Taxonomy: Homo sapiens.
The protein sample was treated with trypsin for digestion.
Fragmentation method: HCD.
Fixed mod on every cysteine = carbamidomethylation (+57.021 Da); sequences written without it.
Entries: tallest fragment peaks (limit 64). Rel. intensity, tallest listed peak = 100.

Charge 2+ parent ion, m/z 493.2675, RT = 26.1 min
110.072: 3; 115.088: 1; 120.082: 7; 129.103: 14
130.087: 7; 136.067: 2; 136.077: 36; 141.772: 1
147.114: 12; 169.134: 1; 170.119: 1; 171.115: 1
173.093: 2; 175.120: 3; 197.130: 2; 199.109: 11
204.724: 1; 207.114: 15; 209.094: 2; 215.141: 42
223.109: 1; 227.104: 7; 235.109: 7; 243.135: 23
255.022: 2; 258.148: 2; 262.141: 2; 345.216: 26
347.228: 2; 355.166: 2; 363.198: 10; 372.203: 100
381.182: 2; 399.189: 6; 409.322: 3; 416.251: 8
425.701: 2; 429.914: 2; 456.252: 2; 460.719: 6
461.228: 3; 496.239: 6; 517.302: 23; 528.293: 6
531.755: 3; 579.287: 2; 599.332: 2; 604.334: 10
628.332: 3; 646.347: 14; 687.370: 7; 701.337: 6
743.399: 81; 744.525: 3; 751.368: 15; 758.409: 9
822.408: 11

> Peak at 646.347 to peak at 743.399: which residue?
The residue mass of proline (P) is 97.053, which matches the gap of 97.052.

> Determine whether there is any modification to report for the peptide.
No modifications to list.

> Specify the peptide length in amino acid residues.
Its length is 9 residues.

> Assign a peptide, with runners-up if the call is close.
LEPETAPTK
Confidence: 99%

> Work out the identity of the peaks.
129.103: y1-18, 130.087: y1-17, 147.114: y1, 171.115: internal PT-28, 173.093: internal TA, 199.109: internal PT, 209.094: internal EP-18, 215.141: a2, 227.104: internal EP, 243.135: b2, 345.216: y3, 363.198: y7-18^2+, 372.203: y7^2+, 399.189: internal PETA, 416.251: y4, 517.302: y5, 628.332: y6-18, 646.347: y6, 743.399: y7

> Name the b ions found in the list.
b2.

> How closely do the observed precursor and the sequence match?
Compared with the calculated m/z (493.2637), the error amounts to +7.8 ppm.

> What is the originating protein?
Protein PRR14L (PRR14L, Q5THK1), residues 1576 to 1584.

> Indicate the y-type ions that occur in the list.
y1, y3, y4, y5, y6 and y7.